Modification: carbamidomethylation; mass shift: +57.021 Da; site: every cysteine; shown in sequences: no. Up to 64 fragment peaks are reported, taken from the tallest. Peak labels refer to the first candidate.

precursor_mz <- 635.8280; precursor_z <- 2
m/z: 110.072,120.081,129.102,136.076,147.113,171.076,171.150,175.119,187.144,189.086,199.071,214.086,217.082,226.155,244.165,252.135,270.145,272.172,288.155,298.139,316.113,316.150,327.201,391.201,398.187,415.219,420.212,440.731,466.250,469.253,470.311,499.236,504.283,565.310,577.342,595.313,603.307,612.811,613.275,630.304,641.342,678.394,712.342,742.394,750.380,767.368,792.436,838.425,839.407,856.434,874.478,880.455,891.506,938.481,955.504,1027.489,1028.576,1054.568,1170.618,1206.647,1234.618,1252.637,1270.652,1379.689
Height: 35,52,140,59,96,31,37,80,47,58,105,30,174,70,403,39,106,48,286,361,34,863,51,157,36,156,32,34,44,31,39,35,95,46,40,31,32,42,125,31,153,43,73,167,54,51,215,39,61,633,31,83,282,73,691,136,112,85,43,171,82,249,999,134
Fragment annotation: 110.072 [Imm-H]; 129.102 [y1-H2O]; 147.113 [y1]; 189.086 [a2]; 199.071 [b2-H2O]; 217.082 [b2]; 226.155 [y2-H2O]; 244.165 [y2]; 288.155 [a3]; 298.139 [b3-H2O]; 316.150 [b3]; 327.201 [y3-CH4SO]; 391.201 [y3]; 398.187 [HLM[Oxidation] internal]; 415.219 [b4]; 420.212 [y7-NH3^2+]; 440.731 [b8^2+]; 469.253 [y8-H2O^2+]; 499.236 [THLM[Oxidation] internal]; 504.283 [y4]; 577.342 [y5-CH4SO]; 613.275 [b6-NH3]; 630.304 [b6]; 641.342 [y5]; 678.394 [y6-CH4SO]; 742.394 [y6]; 767.368 [b7]; 792.436 [y7-CH4SO]; 838.425 [y7-H2O]; 839.407 [y7-NH3]; 856.434 [y7]; 880.455 [b8]; 891.506 [y8-CH4SO]; 938.481 [y8-NH3]; 955.504 [y8]; 1027.489 [b9]; 1054.568 [y9]; 1270.652 [precursor]
Best candidate: [Formyl]-STVVNTHLM[Oxidation]PK
Conf.: 55%
Lower-ranked matches: S[Formyl]TVVNTHLM[Oxidation]PK (prob. 20%); ST[Formyl]VVNTHLM[Oxidation]PK (prob. 10%)
The fragments leave the site open.
Observed mass: 1269.641 Da

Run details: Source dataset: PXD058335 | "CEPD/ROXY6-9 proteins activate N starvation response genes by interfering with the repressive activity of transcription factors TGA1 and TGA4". Source organism: Arabidopsis thaliana. Sample details: strain: Col-0; material: root; treatment: biotin 150 µM, 1 h; extract: streptavidin pull-down of biotinylated proteins. The enzyme used for digestion was trypsin. MS instrument: Q Exactive HF. Fragment peaks have been charge-reduced to 1+ wherever their charge could be determined.